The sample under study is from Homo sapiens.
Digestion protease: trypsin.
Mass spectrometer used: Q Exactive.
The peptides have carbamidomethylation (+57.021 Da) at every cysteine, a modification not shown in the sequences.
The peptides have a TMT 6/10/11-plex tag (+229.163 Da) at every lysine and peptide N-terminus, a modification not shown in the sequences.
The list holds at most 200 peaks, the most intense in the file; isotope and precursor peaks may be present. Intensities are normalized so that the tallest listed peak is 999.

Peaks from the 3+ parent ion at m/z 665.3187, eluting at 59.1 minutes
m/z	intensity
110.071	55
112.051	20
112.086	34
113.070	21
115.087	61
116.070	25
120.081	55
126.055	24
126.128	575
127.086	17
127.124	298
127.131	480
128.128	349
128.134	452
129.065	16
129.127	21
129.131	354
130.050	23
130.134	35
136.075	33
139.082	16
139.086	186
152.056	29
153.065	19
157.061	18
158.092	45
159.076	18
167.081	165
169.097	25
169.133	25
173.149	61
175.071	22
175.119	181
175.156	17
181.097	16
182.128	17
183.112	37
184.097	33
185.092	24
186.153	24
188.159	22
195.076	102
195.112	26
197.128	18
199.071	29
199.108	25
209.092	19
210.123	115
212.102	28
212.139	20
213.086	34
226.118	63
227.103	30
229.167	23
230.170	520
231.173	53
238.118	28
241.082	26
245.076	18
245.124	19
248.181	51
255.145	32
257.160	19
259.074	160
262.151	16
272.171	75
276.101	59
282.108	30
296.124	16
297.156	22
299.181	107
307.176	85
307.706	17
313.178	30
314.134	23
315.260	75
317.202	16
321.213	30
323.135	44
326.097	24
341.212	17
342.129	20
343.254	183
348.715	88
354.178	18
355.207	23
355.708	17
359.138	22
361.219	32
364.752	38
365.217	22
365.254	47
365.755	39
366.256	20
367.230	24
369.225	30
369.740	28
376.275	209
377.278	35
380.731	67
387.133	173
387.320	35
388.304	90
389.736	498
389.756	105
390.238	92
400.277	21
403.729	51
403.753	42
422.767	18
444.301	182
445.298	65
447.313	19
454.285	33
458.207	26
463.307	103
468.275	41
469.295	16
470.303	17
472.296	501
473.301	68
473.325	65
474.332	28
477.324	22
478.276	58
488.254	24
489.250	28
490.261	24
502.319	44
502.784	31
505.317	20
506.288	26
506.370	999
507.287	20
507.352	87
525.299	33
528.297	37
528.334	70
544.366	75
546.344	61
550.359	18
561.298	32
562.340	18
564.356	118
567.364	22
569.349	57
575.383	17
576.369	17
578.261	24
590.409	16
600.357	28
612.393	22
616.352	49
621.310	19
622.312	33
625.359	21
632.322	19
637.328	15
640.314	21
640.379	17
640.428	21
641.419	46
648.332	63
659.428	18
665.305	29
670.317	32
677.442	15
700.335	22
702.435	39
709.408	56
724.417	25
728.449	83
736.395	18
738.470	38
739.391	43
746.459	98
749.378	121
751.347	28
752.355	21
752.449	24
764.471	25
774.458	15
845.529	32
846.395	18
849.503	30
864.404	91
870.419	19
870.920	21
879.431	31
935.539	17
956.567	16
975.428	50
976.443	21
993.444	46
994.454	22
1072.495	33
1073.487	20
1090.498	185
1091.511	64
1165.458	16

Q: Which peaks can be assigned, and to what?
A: 175.12 [y1 +R], 262.15 [y2 +S], 361.22 [y3 +V], 490.26 [y4 +E], 561.30 [y5 +A], 648.33 [y6 +S], 749.38 [y7 +T], 864.40 [y8 +D], 993.44 [y9 +E], 1090.50 [y10 +P], 343.25 [b1 +L], 472.30 [b2 +E], 569.35 [b3 +P], 158.09 [y1-NH3], 245.12 [y2-NH3], 846.40 [y8-H2O], 975.43 [y9-H2O], 1072.50 [y10-H2O], 454.29 [b2-H2O], 709.41 [b5-H3PO4], 315.26 [a1], 444.30 [a2], 342.13 [int. PED], 112.09 [R-NH3 immonium], 230.17 [tag ion], 126.13 [reporter ion], 127.12 [reporter ion], 127.13 [reporter ion], 128.13 [reporter ion], 128.13 [reporter ion], 129.13 [reporter ion], 129.13 [reporter ion], 130.13 [reporter ion], 231.17 [tag ion 13C], 473.30 [b2 13C], 994.45 [y9 13C], 1091.51 [y10 13C]

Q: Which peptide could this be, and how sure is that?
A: {"LEPAS(+79.97)PPEDTSAEVSR": "99%"}

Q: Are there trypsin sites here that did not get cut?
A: Zero missed sites.